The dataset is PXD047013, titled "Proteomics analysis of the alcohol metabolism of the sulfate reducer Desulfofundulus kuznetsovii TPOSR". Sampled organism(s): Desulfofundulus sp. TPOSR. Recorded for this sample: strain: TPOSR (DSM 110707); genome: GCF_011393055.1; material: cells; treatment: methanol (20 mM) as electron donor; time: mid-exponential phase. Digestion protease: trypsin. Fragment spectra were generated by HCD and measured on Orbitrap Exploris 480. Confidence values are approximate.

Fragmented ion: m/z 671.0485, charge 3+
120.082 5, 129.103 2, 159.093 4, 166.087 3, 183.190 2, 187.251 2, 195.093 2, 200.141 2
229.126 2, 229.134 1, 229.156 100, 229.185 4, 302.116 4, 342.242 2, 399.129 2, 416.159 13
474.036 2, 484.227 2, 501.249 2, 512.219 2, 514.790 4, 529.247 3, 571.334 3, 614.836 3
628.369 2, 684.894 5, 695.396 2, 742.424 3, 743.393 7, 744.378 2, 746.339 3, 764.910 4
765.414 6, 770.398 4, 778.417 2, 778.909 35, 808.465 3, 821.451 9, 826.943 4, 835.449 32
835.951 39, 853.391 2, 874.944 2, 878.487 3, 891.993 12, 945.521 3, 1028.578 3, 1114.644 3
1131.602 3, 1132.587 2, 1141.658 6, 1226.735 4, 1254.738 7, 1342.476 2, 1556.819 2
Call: WDNLPVHLRPEAGALLPL - 99%
Modifications: none
Elemental formula: C94H147N25O24
Calculated monoisotopic mass: 2010.1051 Da
Bonds covered: 9 of 17
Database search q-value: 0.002
Protein: 3-isopropylmalate dehydrogenase (leuB, A0A1M6E4N2)
Position in protein: 79-96
Precursor neutral mass: 2010.124 Da
Peak assignments:
* 159.093 = imm W
* 229.156 = y2
* 302.116 = b2
* 342.242 = y3
* 399.129 = b3-NH3
* 416.159 = b3
* 501.249 = a4
* 512.219 = b4-NH3
* 529.247 = b4
* 614.836 = b10(2+)
* 743.393 = b13(2+)
* 770.398 = b14-NH3(2+)
* 778.909 = b14(2+)
* 826.943 = b15-NH3(2+)
* 835.449 = b15(2+)
* 835.951 = b15(2+)+i
* 891.993 = b16(2+)
* 1131.602 = b9
* 1556.819 = b14